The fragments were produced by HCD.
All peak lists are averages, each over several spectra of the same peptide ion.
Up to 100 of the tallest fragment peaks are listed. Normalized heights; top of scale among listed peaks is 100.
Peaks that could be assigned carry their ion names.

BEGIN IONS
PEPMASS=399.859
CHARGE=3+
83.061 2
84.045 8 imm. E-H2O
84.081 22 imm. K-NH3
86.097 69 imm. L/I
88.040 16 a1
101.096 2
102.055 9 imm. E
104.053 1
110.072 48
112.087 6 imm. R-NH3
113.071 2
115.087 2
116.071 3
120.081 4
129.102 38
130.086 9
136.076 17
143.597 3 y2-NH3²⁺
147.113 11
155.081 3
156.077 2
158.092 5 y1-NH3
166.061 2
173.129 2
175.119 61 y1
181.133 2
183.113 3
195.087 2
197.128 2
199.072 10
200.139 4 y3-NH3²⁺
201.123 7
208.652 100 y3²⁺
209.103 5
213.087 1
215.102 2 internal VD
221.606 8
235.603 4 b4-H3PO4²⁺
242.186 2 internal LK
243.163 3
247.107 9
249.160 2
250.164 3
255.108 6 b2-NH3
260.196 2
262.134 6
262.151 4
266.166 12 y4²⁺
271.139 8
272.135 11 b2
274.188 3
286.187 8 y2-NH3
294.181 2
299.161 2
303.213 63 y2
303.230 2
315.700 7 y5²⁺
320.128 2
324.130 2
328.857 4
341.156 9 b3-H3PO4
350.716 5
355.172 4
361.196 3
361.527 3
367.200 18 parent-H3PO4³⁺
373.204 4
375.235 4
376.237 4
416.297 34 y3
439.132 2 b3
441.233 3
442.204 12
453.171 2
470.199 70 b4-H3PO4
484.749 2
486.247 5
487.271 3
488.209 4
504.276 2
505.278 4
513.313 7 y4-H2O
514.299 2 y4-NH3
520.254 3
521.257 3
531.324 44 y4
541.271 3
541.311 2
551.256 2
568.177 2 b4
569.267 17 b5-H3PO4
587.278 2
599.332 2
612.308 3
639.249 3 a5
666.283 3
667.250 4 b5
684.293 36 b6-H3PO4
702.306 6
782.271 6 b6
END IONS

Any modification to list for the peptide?
The answer is yes: phosphorylation on S3.

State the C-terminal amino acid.
Arginine (R)

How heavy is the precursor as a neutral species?
Computed: 1196.555 Da. Method: (m/z − 1.00728) × 3.

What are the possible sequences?
DRS[Phospho]EVDLKR (high)

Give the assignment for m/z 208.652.
At m/z 208.652: y3²⁺, corresponding to the last 3 residues (LKR), charge 2+.

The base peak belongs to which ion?
Ion: y3²⁺. m/z: 208.652. Corresponds to the last 3 residues (LKR), charge 2+.

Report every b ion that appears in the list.
b2, b3, b4, b5 and b6.

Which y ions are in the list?
y1, y2, y3, y4 and y5.